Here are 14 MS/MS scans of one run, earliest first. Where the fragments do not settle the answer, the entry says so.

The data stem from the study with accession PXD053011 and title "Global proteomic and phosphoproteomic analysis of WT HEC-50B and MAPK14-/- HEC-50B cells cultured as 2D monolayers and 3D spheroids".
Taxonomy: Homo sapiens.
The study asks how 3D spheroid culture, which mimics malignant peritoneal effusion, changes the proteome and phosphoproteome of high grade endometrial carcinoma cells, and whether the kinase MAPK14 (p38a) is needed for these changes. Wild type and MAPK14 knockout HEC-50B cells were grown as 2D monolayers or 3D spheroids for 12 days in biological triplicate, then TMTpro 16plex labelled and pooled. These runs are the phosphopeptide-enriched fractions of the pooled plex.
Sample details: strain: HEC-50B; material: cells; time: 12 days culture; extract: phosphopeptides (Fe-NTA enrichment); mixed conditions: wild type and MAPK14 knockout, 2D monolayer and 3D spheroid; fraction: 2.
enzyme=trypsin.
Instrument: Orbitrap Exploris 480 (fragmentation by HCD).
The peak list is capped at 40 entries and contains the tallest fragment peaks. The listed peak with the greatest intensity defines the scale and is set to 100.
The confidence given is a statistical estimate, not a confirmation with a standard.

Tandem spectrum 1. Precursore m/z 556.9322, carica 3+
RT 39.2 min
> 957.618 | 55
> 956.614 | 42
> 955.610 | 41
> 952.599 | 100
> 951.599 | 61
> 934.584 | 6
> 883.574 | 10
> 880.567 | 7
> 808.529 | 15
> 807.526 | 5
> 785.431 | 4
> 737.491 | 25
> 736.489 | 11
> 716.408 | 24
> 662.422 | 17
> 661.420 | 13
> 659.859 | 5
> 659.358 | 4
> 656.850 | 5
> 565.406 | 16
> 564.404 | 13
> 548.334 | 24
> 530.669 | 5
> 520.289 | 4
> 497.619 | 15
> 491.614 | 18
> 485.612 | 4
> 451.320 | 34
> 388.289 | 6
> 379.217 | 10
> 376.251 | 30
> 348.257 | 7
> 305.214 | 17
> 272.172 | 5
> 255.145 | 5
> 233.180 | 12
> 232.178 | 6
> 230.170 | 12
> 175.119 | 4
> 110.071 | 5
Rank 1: (tmtpro)-AS(ph)SRS(ph)PVFTPR
ID confidence: 45%
Not ruled out: (tmtpro)-ASS(ph)RS(ph)PVFTPR (35%); (tmtpro)-AS(ph)S(ph)RSPVFTPR (5%)
From protein: Isoform 3 of Guanine nucleotide exchange factor VAV2 (VAV2, P52735-3) | Neutral mass: 1667.775 Da
Labelled peaks, taking the likeliest candidate: 175.12 is y1, 255.15 is y2-NH3, 272.17 is y2, 305.21 is tag ion, 348.26 is a1, 376.25 is b1, 520.29 is y4, 716.41 is y6, 785.43 is y7-H3PO4

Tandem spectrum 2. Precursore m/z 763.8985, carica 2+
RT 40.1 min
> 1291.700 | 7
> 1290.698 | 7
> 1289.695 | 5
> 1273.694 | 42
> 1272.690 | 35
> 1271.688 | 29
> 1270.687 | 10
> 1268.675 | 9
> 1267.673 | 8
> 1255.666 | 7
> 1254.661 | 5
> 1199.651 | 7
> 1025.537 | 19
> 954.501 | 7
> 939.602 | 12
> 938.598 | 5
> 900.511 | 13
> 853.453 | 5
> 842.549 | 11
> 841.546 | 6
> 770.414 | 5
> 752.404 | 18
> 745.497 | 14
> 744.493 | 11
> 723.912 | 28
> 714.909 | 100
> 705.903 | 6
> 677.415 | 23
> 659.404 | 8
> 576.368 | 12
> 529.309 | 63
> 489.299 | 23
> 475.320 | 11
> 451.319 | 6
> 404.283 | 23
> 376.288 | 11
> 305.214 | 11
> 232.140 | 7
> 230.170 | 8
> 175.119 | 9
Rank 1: (tmtpro)-VATTPGS(ph)PSLGR
ID confidence: 98%
Calculated mass: 1525.7826 Da | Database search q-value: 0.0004 | From protein: Tensin-1 (TNS1, Q9HBL0) | Neutral mass: 1525.782 Da
Labelled peaks: 175.12 is y1, 232.14 is y2, 305.21 is tag ion, 376.29 is a1, 404.28 is b1, 475.32 is b2, 529.31 is y5, 576.37 is b3, 659.40 is b4-H2O, 677.42 is b4, 714.91 is parent-H3PO4++, 752.40 is y8-H3PO4, 853.45 is y9-H3PO4, 900.51 is b7-H3PO4, 954.50 is y10-H3PO4, 1025.54 is y11-H3PO4

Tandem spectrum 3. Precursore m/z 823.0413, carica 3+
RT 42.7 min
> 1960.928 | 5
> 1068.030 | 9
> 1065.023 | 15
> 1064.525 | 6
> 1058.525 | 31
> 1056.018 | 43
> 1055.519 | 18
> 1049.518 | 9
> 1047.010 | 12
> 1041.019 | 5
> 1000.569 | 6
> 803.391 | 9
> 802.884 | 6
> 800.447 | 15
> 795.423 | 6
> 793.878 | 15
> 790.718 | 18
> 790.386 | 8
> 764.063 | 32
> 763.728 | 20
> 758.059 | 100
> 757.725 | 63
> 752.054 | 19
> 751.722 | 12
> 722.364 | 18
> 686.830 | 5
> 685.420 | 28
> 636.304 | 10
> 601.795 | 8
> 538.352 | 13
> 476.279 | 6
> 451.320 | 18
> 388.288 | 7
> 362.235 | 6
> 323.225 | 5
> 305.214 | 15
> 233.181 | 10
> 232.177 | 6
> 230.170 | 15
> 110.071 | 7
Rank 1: (tmtpro)-GNGS(ph)GGSRENS(ph)TVDFSK(tmtpro)
ID confidence: 60%
Not ruled out: (tmtpro)-GNGSGGS(ph)RENS(ph)TVDFSK(tmtpro) (30%)
From protein: Sodium bicarbonate cotransporter 3 (SLC4A7, Q9Y6M7) | Neutral mass: 2466.102 Da
Labelled peaks, taking the likeliest candidate: 305.21 is tag ion, 362.24 is b1, 451.32 is y1, 476.28 is b2, 538.35 is y2, 601.80 is b10-H3PO4++, 685.42 is y3, 790.39 is parent-H3PO4+++, 790.72 is parent-H3PO4+++ M+1, 800.45 is y4, 803.39 is b7-H3PO4, 1000.57 is y6

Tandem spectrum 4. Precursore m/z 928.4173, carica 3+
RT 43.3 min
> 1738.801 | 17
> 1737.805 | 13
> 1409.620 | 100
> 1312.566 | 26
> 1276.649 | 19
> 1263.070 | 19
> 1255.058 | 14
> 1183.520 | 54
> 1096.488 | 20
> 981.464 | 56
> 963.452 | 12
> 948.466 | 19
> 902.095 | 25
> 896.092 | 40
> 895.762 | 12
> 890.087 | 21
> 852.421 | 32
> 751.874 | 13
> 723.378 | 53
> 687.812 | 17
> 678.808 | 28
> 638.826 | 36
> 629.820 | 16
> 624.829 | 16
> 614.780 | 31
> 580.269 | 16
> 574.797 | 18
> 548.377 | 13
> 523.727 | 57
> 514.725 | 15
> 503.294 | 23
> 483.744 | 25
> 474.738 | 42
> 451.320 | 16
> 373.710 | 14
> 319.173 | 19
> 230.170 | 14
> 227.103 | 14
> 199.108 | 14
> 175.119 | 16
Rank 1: (tmtpro)-S(ph)RSESDLSQPESDEEGYALSGR
ID confidence: 70%
Not ruled out: (tmtpro)-SRS(ph)ESDLSQPESDEEGYALSGR (25%)
From protein: Probable E3 ubiquitin-protein ligase HERC1 (HERC1, Q15751) | Neutral mass: 2782.230 Da
Labelled peaks, taking the likeliest candidate: 175.12 is y1, 199.11 is int(PE-CO), 227.10 is int(PE), 319.17 is y3, 373.71 is b4-H3PO4++, 474.74 is b6-H3PO4++, 503.29 is y5, 514.73 is b6-H2O++, 523.73 is b6++, 574.80 is b8-H3PO4++, 580.27 is b7++, 614.78 is b8-H2O++, 638.83 is b9-H3PO4++, 678.81 is b9-H2O++, 687.81 is b9++, 723.38 is y7, 751.87 is b11-H3PO4++, 852.42 is y8, 895.76 is parent-H3PO4+++, 948.47 is b6-H3PO4, 963.45 is y9-H2O, 981.46 is y9, 1096.49 is y10, 1183.52 is y11, 1276.65 is b9-H3PO4, 1312.57 is y12, 1409.62 is y13, 1737.81 is y16, 1738.80 is y16 M+1

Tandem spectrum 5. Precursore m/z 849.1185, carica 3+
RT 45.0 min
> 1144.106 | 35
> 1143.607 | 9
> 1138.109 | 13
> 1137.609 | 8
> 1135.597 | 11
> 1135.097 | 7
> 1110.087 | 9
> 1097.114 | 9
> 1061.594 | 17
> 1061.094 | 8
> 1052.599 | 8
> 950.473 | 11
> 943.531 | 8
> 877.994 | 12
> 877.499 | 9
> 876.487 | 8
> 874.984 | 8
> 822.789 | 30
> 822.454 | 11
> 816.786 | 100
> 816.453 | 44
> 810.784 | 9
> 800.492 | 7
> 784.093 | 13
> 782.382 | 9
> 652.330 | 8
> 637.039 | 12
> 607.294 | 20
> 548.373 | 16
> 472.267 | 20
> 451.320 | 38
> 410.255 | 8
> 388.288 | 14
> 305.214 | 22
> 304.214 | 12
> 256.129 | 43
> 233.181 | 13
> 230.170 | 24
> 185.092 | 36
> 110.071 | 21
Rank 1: (ac)-AAAAPDSRVS(ph)EEENLK(tmtpro)K(tmtpro)
ID confidence: 75%
Not ruled out: (ac)-AAAAPDS(ph)RVSEEENLK(tmtpro)K(tmtpro) (10%)
From protein: RRP15-like protein (RRP15, Q9Y3B9) | Neutral mass: 2544.334 Da
Labelled peaks, taking the likeliest candidate: 185.09 is b2, 256.13 is b3, 305.21 is tag ion, 451.32 is y1, 782.38 is b8, 816.45 is parent-H3PO4+++, 816.79 is parent-H3PO4+++ M+1, 950.47 is b10-H3PO4, 1061.09 is y13-H3PO4++, 1061.59 is y13-H3PO4++ M+1, 1110.09 is y13++

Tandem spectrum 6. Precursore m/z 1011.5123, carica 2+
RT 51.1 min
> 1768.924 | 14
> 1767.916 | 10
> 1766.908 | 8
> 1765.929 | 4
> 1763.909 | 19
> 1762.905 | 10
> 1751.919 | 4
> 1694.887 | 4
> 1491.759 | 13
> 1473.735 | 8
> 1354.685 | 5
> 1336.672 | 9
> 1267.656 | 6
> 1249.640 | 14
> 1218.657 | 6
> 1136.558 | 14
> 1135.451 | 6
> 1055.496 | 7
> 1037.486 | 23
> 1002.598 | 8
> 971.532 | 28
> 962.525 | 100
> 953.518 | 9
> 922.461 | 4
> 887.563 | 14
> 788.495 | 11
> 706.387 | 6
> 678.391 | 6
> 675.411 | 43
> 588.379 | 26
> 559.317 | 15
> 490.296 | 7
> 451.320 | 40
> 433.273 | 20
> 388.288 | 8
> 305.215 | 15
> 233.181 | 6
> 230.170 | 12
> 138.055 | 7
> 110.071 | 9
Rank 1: (tmtpro)-QGS(ph)FSEDVISHK(tmtpro)
ID confidence: 98%
Calculated mass: 2021.0116 Da | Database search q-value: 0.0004 | From protein: Microtubule-actin cross-linking factor 1, isoforms 1/2/3/4/5 (MACF1, Q9UPN3) | Neutral mass: 2021.010 Da
Labelled peaks: 110.07 is immonium H, 305.22 is tag ion, 433.27 is b1, 451.32 is y1, 490.30 is b2, 559.32 is b3-H3PO4, 588.38 is y2, 675.41 is y3, 706.39 is b4-H3PO4, 788.50 is y4, 887.56 is y5, 922.46 is b6-H3PO4, 962.53 is parent-H3PO4++, 1002.60 is y6, 1037.49 is b7-H3PO4, 1136.56 is b8-H3PO4, 1218.66 is y8, 1249.64 is b9-H3PO4, 1336.67 is b10-H3PO4, 1473.74 is b11-H3PO4

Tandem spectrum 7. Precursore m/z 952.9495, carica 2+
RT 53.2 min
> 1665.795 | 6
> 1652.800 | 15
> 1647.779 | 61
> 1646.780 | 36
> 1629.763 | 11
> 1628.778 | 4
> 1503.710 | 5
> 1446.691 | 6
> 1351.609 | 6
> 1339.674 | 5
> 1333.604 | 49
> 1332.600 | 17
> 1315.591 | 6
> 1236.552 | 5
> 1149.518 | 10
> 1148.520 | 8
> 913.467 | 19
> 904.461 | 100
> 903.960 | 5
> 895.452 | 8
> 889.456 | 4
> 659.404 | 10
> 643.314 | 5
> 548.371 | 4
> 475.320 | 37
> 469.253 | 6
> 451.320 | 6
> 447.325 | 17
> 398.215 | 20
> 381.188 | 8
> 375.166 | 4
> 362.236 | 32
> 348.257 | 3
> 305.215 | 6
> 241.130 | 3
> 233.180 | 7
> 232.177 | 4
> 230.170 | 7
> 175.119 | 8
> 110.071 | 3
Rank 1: (tmtpro)-GLPSPYNMSSAPGS(ph)R
ID confidence: 98%
Calculated mass: 1903.8824 Da | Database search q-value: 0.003 | From protein: Desmoplakin (DSP, P15924) | Neutral mass: 1903.884 Da
Labelled peaks: 175.12 is y1, 305.22 is tag ion, 362.24 is b1, 375.17 is int(PYN), 398.22 is y4-H3PO4, 447.33 is a2, 469.25 is y5-H3PO4, 475.32 is b2, 643.31 is y7-H3PO4, 659.40 is b4, 903.96 is parent-H3PO4++, 1148.52 is y11-H3PO4, 1149.52 is y11-H3PO4 M+1, 1332.60 is y13-H3PO4

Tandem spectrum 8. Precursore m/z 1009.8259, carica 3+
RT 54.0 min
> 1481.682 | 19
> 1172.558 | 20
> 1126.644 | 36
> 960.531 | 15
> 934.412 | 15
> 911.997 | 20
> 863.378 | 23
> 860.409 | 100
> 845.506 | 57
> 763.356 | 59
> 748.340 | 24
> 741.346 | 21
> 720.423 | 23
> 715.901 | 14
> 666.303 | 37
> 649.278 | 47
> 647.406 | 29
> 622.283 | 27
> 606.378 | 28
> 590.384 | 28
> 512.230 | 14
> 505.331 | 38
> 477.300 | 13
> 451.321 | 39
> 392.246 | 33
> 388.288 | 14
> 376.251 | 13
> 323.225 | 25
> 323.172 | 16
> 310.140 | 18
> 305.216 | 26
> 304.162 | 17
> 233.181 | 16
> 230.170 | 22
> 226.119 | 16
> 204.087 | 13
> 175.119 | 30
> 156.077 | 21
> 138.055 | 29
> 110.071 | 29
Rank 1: (tmtpro)-ATLGPTPTT(ph)PPQPPDPSQPPPGPMQH
ID confidence: 60%
Not ruled out: (tmtpro)-ATLGPTPT(ph)TPPQPPDPSQPPPGPMQH (35%)
From protein: E3 ubiquitin-protein ligase PPP1R11 (PPP1R11, O60927) | Neutral mass: 3026.456 Da
Labelled peaks, taking the likeliest candidate: 110.07 is immonium H, 156.08 is y1, 226.12 is int(PQ), 305.22 is tag ion, 310.14 is int(PPD), 323.17 is int(PPQ), 376.25 is b1, 477.30 is b2, 512.23 is y4, 590.38 is b3, 622.28 is int(PPDPSQ), 647.41 is b4, 649.28 is y6-NH3, 666.30 is y6, 741.35 is y14++, 763.36 is y7, 845.51 is b6, 860.41 is y8, 1126.64 is b9-H3PO4, 1172.56 is y11, 1481.68 is y14

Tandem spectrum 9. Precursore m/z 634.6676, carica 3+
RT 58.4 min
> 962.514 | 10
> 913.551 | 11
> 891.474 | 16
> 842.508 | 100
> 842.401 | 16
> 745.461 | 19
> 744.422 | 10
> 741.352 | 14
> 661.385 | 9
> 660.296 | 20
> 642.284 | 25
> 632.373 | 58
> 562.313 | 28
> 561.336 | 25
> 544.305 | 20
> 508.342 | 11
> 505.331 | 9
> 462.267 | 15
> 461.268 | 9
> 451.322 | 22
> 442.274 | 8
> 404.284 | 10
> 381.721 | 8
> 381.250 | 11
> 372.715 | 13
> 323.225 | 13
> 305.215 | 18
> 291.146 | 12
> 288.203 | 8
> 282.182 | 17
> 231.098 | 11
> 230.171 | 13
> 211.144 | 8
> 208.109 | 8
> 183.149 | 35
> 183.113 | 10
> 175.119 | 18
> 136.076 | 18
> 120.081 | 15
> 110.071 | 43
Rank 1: (tmtpro)-S(ph)STVTEAPIAVVTSR
ID confidence: 60%
Not ruled out: (tmtpro)-SS(ph)TVTEAPIAVVTSR (35%)
From protein: Serine/threonine-protein kinase Nek9 (NEK9, Q8TD19) | Neutral mass: 1900.981 Da
Labelled peaks, taking the likeliest candidate: 175.12 is y1, 183.15 is int(PI-CO), 211.14 is int(PI), 231.10 is int(TE), 282.18 is int(API), 305.22 is tag ion, 381.25 is int(PIAV), 461.27 is b2-H3PO4, 462.27 is y4, 544.31 is y5-NH3, 561.34 is y5, 562.31 is b3-H3PO4, 632.37 is y6, 642.28 is b3-H2O, 660.30 is b3, 661.39 is b4-H3PO4, 741.35 is b4-H2O, 745.46 is y7, 842.40 is b5-H2O, 842.51 is y8, 891.47 is b6-H3PO4, 913.55 is y9, 962.51 is b7-H3PO4

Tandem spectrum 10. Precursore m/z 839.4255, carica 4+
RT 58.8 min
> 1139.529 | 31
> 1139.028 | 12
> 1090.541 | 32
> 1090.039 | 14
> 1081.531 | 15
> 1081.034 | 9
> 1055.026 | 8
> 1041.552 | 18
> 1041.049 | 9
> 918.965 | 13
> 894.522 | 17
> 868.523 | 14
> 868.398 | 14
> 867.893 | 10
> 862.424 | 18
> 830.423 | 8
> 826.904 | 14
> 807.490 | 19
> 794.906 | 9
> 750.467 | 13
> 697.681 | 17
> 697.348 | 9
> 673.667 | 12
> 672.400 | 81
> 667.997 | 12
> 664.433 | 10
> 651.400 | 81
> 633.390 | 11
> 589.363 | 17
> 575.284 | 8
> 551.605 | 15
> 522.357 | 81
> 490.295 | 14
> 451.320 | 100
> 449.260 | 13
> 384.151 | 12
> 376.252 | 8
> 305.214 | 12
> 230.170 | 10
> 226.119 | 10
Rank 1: (tmtpro)-ANVT(ph)PQSSS(ph)ELRPTTTAALASGVEAK(tmtpro)
ID confidence: 25%
Not ruled out: (tmtpro)-ANVT(ph)PQSS(ph)SELRPTTTAALASGVEAK(tmtpro) (25%); (tmtpro)-ANVT(ph)PQS(ph)SSELRPTTTAALASGVEAK(tmtpro) (25%); other (25%)
Neutral mass: 3353.673 Da
Labelled peaks, taking the likeliest candidate: 226.12 is int(PQ), 305.21 is tag ion, 376.25 is b1, 451.32 is y1, 490.30 is b2, 522.36 is y2, 589.36 is b3, 633.39 is y3-H2O, 651.40 is y3, 672.40 is b4-H3PO4, 750.47 is y4, 807.49 is y5, 867.89 is b12++, 868.40 is b12++ M+1, 894.52 is y6, 1090.04 is b18-H3PO4++, 1090.54 is b18-H3PO4++ M+1, 1139.03 is b18++, 1139.53 is b18++ M+1

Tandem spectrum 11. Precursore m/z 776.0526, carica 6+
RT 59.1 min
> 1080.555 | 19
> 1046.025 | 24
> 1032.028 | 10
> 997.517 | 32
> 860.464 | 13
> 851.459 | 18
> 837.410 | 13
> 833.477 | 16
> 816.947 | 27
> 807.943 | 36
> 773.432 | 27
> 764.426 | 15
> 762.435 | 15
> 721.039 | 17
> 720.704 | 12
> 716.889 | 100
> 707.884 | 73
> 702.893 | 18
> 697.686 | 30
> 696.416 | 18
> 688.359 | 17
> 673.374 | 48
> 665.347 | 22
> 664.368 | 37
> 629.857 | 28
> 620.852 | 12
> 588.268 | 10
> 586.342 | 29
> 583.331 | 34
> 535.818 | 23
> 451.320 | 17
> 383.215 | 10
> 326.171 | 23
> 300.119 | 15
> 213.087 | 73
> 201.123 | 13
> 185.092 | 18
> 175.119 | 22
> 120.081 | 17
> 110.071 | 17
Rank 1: (tmtpro)-RPPSQSLTSSSLSSPDIFDSPS(ph)PEEDK(tmtpro)EEHISLAHR
ID confidence: 80%
Not ruled out: other (20%)
Neutral mass: 4650.272 Da
Labelled peaks: 110.07 is immonium H, 120.08 is immonium F, 175.12 is y1, 185.09 is int(PS), 201.12 is int(SL), 213.09 is int(PD), 300.12 is int(SPD), 326.17 is int(PDI), 383.22 is y3, 535.82 is b7++, 583.33 is y5, 586.34 is b8++, 588.27 is int(PDIFD), 620.85 is b9-H2O++, 629.86 is b9++, 664.37 is b10-H2O++, 665.35 is y14+++, 673.37 is b10++, 696.42 is y6, 707.88 is b11-H2O++, 716.89 is b11++, 762.44 is y10++, 764.43 is b12-H2O++, 773.43 is b12++, 807.94 is b13-H2O++, 816.95 is b13++, 833.48 is y7, 851.46 is b14-H2O++, 860.46 is b14++, 997.52 is y14++, 1032.03 is y15-H3PO4++, 1080.56 is y16-H3PO4++

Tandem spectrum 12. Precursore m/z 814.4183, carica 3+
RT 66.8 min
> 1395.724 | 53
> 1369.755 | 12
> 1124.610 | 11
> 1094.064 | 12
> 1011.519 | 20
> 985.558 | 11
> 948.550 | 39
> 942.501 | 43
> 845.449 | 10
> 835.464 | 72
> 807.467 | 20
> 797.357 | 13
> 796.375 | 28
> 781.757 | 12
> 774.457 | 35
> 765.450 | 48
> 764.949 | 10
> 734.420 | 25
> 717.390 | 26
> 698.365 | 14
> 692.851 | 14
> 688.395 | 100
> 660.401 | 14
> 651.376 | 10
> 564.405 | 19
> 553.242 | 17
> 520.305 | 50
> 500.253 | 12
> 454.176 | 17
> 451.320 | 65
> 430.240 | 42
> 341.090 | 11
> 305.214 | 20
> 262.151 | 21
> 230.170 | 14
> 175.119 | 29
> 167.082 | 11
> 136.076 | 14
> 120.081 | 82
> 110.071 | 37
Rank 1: (tmtpro)-GGTPAFLPSSLS(ph)PQSSLPASR
ID confidence: 95%
Calculated mass: 2440.2324 Da | From protein: PDZ and LIM domain protein 2 (PDLIM2, Q96JY6) | Neutral mass: 2440.233 Da
Labelled peaks: 120.08 is immonium F, 175.12 is y1, 262.15 is y2, 305.21 is tag ion, 430.24 is y4, 520.31 is b3, 660.40 is a5, 688.40 is b5, 698.37 is y14-H3PO4++, 717.39 is y7, 781.76 is parent-H3PO4+++, 807.47 is a6, 835.46 is b6, 845.45 is y8, 942.50 is y9, 948.55 is b7, 1011.52 is y10-H3PO4, 1124.61 is y11-H3PO4, 1395.72 is y14-H3PO4

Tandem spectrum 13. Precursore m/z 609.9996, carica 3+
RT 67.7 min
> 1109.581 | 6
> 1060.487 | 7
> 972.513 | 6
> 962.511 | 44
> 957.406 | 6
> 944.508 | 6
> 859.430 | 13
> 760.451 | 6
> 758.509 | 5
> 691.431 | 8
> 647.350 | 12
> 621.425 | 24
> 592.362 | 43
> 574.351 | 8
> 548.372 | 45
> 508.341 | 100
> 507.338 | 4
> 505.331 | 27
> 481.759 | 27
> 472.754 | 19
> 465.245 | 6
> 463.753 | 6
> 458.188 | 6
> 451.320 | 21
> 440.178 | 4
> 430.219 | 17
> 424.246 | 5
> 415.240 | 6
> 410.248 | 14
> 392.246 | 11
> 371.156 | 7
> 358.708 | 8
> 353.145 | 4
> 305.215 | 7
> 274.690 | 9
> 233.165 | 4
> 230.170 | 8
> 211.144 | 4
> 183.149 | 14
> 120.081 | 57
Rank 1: (tmtpro)-SLSVS(ph)SDFLGK(tmtpro)
ID confidence: 70%
Not ruled out: (tmtpro)-SLSVSS(ph)DFLGK(tmtpro) (25%)
From protein: Girdin (CCDC88A, Q3V6T2) | Neutral mass: 1826.977 Da
Labelled peaks, taking the likeliest candidate: 120.08 is immonium F, 305.22 is tag ion, 392.25 is b1, 451.32 is y1, 505.33 is b2, 508.34 is y2, 574.35 is b3-H2O, 592.36 is b3, 621.43 is y3, 691.43 is b4, 760.45 is b5-H3PO4, 962.51 is b7-H3PO4, 1060.49 is b7, 1109.58 is b8-H3PO4

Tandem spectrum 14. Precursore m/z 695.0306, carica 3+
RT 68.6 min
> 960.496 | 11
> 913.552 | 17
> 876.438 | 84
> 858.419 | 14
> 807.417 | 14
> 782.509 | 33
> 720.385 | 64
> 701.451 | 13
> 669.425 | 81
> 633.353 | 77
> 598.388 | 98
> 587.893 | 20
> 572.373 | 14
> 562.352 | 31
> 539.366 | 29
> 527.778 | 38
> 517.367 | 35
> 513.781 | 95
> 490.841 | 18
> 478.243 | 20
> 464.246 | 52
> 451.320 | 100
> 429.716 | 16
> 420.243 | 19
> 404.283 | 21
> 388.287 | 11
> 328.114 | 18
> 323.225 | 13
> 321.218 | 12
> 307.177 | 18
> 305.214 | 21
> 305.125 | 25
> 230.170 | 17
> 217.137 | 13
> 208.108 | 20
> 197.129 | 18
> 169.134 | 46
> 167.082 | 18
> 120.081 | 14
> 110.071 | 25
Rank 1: (tmtpro)-DVNSSS(ph)PVMLAFK(tmtpro)
ID confidence: 98%
Calculated mass: 2082.0718 Da | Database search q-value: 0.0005 | From protein: Translin-associated protein X (TSNAX, Q99598) | Neutral mass: 2082.070 Da
Labelled peaks: 120.08 is immonium F, 169.13 is int(PV-CO), 197.13 is int(PV), 305.21 is tag ion, 420.24 is b1, 451.32 is y1, 598.39 is y2, 633.35 is b3, 669.43 is y3, 720.39 is b4, 782.51 is y4, 807.42 is b5, 876.44 is b6-H3PO4, 913.55 is y5